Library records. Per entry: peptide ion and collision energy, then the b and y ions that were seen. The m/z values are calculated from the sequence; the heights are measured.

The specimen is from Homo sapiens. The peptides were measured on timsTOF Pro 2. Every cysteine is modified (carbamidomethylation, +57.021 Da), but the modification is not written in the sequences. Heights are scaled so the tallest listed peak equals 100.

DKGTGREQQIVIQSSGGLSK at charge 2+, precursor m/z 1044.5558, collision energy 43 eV
763.394 88 "y8"
872.422 100 "b8"
876.479 69 "y9"
1088.631 57 "y11"
1216.690 71 "y12"

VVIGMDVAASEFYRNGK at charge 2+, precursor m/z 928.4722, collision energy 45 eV
369.250 100 "b4"
615.317 71 "b6"
637.342 23 "y5"
714.385 71 "b7"
784.410 58 "y6"
785.423 77 "b8"
856.460 50 "b9"
913.453 32 "y7"
943.492 60 "b10"
1000.485 54 "y8"
1071.522 53 "y9"
1072.534 68 "b11"
1142.559 71 "y10"
1219.603 31 "b12"
1241.627 36 "y11"
1356.654 31 "y12"
1657.800 7 "y15"

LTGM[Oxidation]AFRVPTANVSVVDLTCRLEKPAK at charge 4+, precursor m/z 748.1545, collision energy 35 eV
215.139 42 "b2"
272.160 25 "b3"
315.203 32 "y3"
397.205 40 "b7^2"
419.196 28 "b4"
443.298 29 "y4"
446.739 41 "b8^2"
490.233 16 "b5"
495.266 16 "b9^2"
501.282 33 "y8^2"
545.789 27 "b10^2"
572.340 16 "y5"
581.308 93 "b11^2"
608.348 34 "y10^2"
637.301 24 "b6"
638.329 87 "b12^2"
665.861 33 "y11^2"
685.424 21 "y6"
687.864 51 "b13^2"
715.395 63 "y12^2"
731.380 33 "b14^2"
764.929 100 "y13^2"
780.914 24 "b15^2"
793.403 19 "b7"
808.445 80 "y14^2"
830.448 17 "b16^2"
841.525 12 "y7"
857.980 26 "y15^2"
892.471 32 "b8"
915.001 28 "y16^2"
944.503 16 "b18^2"
950.520 50 "y17^2"
1001.044 21 "y18^2"
1001.556 17 "y8"
1049.570 31 "y19^2"
1090.571 16 "b10"
1099.104 26 "y20^2"
1102.604 12 "y9"
1161.609 35 "b11"
1209.635 17 "b22^2"
1215.688 17 "y10"
1274.156 12 "b23^2"
1275.651 15 "b12"
1429.783 17 "y12"
1615.884 8 "y14"

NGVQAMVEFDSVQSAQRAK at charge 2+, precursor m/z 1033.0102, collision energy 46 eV
470.236 92 "b5"
502.310 97 "y4"
573.347 92 "y5"
601.276 100 "b6"
660.379 81 "y6"
700.345 35 "b7"
788.437 75 "y7"
829.387 73 "b8"
887.506 34 "y8"
974.538 71 "y9"
976.456 53 "b9"
1089.565 39 "y10"
1091.483 69 "b10"
1405.642 36 "b13"
1595.785 20 "y14"

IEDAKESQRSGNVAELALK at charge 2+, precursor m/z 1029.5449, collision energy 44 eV
444.318 63 "y4"
557.293 100 "b5"
644.398 88 "y6"
901.426 88 "b8"
914.531 37 "y9"

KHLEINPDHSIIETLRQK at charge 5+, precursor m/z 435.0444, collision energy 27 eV
266.161 51 "b2"
323.206 55 "y5^2"
379.245 48 "b3"
387.727 73 "y6^2"
431.272 61 "y3"
444.269 19 "y7^2"
508.288 46 "b4"
542.780 32 "b9^2"
544.357 52 "y4"
586.296 66 "b10^2"
612.857 56 "y10^2"
621.372 36 "b5"
645.404 100 "y5"
670.370 60 "y11^2"
735.415 12 "b6"
774.447 52 "y6"
775.918 23 "y13^2"
887.531 31 "y7"
947.495 44 "b8"
1000.615 24 "y8"
1087.647 56 "y9"
1224.706 17 "y10"
1339.733 29 "y11"

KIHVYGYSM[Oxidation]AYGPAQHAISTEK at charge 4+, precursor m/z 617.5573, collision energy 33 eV
276.155 29 "y2"
349.703 47 "b6^2"
377.203 47 "y3"
379.245 29 "b3"
393.211 75 "y7^2"
431.235 34 "b7^2"
464.235 67 "y4"
474.751 100 "b8^2"
478.314 30 "b4"
541.285 31 "y10^2"
548.268 39 "b9^2"
569.796 93 "y11^2"
577.319 90 "y5"
583.787 46 "b10^2"
641.377 27 "b5"
648.356 77 "y6"
651.328 57 "y12^2"
665.318 18 "b11^2"
686.846 77 "y13^2"
693.829 76 "b12^2"
698.398 48 "b6"
742.356 20 "b13^2"
760.364 54 "y14^2"
785.415 22 "y7"
803.880 4 "y15^2"
841.903 18 "b15^2"
861.462 54 "b7"
885.412 47 "y16^2"
913.474 32 "y8"
948.494 29 "b8"
984.511 31 "y9"
1081.564 28 "y10"
1095.529 32 "b9"
1096.533 24 "b20^2"
1138.585 18 "y11"
1166.566 32 "b10"

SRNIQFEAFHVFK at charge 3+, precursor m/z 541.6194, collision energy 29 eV
294.181 55 "y2"
339.192 53 "y5^2"
358.183 42 "b3"
393.250 78 "y3"
471.267 100 "b4"
530.309 94 "y4"
599.326 45 "b5"
615.804 51 "b10^2"
677.377 31 "y5"
746.394 44 "b6"
748.414 19 "y6"
875.437 63 "b7"
877.457 65 "y7"
946.474 25 "b8"
1024.525 60 "y8"
1093.542 26 "b9"
1152.584 38 "y9"
1230.601 6 "b10"

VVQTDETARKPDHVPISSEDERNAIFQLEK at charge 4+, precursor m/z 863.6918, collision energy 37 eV
327.203 65 "b3"
389.239 63 "y3"
428.250 67 "b4"
543.277 52 "b5"
624.341 66 "y10^2"
664.366 37 "y5"
670.844 36 "b12^2"
739.373 95 "b13^2"
773.368 67 "b7"
788.908 77 "b14^2"
789.892 59 "y13^2"
848.488 30 "y7"
938.476 77 "y16^2"
988.010 50 "y17^2"
1056.540 54 "y18^2"
1103.043 100 "b20^2"
1340.680 75 "b12"

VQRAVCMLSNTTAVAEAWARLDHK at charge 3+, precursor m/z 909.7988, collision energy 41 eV
284.172 55 "y2"
399.199 100 "y3"
463.254 38 "y7^2"
498.772 37 "y8^2"
512.283 29 "y4"
554.341 37 "b5"
563.294 42 "y9^2"
598.812 47 "y10^2"
630.813 67 "b11^2"
648.346 4 "y11^2"
668.384 41 "y5"
681.337 60 "b12^2"
714.372 19 "b6"
716.855 50 "b13^2"
739.421 58 "y6"
766.390 41 "b14^2"
801.908 49 "b15^2"
845.412 34 "b7"
866.429 40 "b16^2"
925.500 41 "y7"
958.496 26 "b8"
996.537 44 "y8"
1007.512 48 "y18^2"
1045.528 31 "b9"
1087.528 32 "y19^2"
1125.580 29 "y9"
1159.571 19 "b10"
1196.617 23 "y10"
1222.612 44 "b22^2"
1260.619 10 "b11"
1291.142 34 "b23^2"
1295.686 23 "y11"
1467.770 26 "y13"